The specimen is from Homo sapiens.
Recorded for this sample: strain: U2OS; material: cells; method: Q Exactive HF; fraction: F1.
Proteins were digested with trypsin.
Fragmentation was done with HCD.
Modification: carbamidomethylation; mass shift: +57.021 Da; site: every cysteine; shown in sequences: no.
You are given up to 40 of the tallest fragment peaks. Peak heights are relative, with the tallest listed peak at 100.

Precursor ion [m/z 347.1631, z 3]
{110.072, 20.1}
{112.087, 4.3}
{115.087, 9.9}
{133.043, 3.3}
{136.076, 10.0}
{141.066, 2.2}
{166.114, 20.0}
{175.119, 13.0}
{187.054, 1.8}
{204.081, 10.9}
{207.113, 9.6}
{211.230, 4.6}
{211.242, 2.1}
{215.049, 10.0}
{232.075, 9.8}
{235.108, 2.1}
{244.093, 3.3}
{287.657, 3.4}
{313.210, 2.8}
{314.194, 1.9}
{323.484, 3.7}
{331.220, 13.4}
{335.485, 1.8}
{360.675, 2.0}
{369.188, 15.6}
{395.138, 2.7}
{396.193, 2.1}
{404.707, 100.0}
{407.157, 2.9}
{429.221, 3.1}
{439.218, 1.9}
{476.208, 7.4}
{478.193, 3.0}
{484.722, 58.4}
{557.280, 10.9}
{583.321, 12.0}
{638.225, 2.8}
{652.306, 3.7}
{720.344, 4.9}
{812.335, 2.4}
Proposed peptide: ACAYQDRR (99%)
Mods: only the fixed ones
Elemental formula: C41H66N16O14S
Theoretical neutral mass: 1038.4665 Da
Error: +0.9 ppm
Backbone bonds with an ion: 6 of 7
Species: Homo sapiens
Precursor neutral mass: 1038.467 Da
Residues the ladder does not order: Q5-D6
Fragment assignments:
mz,ion
404.707,y(6)(2+)
484.722,y(7)(2+)
166.114,y(2)(2+)
369.188,y(5)(2+)
331.220,y(2)
175.119,y(1)
557.280,y(4)-NH3
204.081,a(2)
136.076,immonium Y
232.075,b(2)
207.113,int. AY-CO
476.208,y(7)-NH3(2+)
720.344,y(5)-NH3
112.087,immonium R-NH3
323.484,y(7)(3+)
287.657,y(4)(2+)
133.043,immonium C(cam)
244.093,int. QD
429.221,y(3)-NH3
478.193,int. AYQD
407.157,int. YQD
313.210,y(2)-H2O
395.138,int. CAY
235.108,int. AY
396.193,y(6)-NH3(2+)
360.675,y(5)-NH3(2+)
314.194,y(2)-NH3